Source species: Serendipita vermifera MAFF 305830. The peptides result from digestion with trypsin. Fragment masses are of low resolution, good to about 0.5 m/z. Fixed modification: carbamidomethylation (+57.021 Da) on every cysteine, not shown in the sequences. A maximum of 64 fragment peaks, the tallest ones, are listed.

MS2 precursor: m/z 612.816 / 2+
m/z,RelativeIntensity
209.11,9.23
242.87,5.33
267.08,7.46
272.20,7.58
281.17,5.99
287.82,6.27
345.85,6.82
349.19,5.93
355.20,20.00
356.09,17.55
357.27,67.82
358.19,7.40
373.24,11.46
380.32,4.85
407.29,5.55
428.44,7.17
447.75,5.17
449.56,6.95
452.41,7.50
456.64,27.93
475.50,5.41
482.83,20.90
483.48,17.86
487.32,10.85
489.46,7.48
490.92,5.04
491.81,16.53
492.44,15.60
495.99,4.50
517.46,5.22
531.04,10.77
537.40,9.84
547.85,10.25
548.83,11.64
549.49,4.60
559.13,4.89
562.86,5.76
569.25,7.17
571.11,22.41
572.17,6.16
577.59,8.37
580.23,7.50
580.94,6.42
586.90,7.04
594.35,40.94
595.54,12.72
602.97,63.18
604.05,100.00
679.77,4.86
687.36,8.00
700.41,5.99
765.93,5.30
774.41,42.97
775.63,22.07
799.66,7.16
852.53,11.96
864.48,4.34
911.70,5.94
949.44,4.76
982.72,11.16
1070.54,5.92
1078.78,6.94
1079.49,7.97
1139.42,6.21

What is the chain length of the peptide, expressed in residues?
Peptide length = 11 residues.

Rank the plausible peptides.
LEAHSSLNPEK
P(correct): 99%
Alternative assignments: n/a

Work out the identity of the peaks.
604.05 p-H2O++
774.41 y7
456.64 y8++
482.83 y9-H2O++
355.20 y3-H2O
491.81 y9++
852.53 b8
373.24 y3
982.72 y9
487.32 y4
687.36 y6
949.44 b9

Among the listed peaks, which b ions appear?
b8 and b9.

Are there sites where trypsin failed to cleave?
Zero missed sites.